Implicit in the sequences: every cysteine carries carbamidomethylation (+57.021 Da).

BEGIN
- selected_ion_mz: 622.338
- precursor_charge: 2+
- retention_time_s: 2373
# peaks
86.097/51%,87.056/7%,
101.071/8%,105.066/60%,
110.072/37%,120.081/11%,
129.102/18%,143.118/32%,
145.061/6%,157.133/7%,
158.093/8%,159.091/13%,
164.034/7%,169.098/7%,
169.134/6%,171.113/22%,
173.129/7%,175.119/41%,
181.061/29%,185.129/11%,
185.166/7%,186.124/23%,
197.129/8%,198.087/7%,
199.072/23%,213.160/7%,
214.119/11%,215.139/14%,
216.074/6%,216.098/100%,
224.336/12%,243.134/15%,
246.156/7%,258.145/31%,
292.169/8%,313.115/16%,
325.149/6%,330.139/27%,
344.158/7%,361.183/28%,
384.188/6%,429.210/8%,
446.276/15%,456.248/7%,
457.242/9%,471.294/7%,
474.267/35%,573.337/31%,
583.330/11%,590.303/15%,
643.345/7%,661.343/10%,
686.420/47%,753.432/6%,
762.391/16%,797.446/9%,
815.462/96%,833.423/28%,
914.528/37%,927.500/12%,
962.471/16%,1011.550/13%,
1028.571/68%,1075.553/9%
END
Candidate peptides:
1. SQNVELVLGER (99%)
Molecular formula: C52H90N16O19 | Matched intensity: 64% | Stretches of unproven order: S1-Q2, G9-E10
Annotated peaks: 86.097 imm L/I; 87.056 imm N; 101.071 imm Q; 143.118 LG-CO internal; 158.093 y1-NH3; 171.113 LG internal; 175.119 y1; 185.166 LV-CO internal; 186.124 NV-CO internal; 198.087 b2-H2O; 199.072 b2-NH3; 213.160 LV internal; 214.119 NV internal; 215.139 EL-CO internal; 216.098 b2; 243.134 EL internal; 313.115 b3-NH3; 330.139 b3; 344.158 y3-NH3; 361.183 y3; 429.210 b4; 456.248 NVEL internal; 457.242 y4-NH3; 474.267 y4; 573.337 y5; 686.420 y6; 797.446 y7-H2O; 815.462 y7; 914.528 y8; 1011.550 y9-NH3; 1028.571 y9
Probably co-isolated: EDAEHLAAVSSGLHSLAR (3+), giving 246.156 y2; 446.276 y4; 583.330 y5; 753.432 y7; 927.500 y9

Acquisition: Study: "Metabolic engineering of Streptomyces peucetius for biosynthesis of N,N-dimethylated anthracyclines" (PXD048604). Biological source: Streptomyces peucetius subsp. caesius. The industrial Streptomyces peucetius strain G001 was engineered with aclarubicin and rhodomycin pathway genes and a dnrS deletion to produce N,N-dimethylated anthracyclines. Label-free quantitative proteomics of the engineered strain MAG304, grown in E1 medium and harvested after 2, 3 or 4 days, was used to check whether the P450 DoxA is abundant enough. Proteolysis was carried out with trypsin. Run on Q Exactive HF, fragmented with HCD.